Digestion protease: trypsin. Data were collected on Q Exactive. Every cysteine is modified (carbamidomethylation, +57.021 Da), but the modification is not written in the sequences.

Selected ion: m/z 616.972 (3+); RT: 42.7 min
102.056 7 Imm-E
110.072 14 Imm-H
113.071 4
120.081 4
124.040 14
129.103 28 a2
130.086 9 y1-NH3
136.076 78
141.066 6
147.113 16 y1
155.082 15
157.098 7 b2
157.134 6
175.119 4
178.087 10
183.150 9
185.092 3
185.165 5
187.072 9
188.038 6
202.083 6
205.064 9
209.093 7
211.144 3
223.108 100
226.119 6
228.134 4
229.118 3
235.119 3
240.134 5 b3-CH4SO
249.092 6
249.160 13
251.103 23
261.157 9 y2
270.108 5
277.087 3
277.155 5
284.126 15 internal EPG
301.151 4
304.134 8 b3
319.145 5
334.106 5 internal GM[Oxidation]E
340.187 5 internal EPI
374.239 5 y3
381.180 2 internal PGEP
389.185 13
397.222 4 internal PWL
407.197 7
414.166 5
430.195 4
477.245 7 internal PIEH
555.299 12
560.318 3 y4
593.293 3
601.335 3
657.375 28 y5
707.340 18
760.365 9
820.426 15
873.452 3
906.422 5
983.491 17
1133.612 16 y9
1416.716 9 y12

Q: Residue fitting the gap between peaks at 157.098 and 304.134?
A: Observed difference: 147.036. Matching residue: methionine (M) with oxidation. Residue mass: 147.035.

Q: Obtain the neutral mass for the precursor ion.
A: 1847.894 Da, obtained as 3 × (m/z − 1.00728).

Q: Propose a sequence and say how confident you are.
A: VGM[Oxidation]EPGEPIEHPWLNK
Match probability: 99%
Looks chimeric with: SYYINSVEMK, 2+, precursor 617.30. Ions: b2 (251.103); y3 (407.197); b3 (414.166); y6 (707.340); y7 (820.426); y8 (983.491)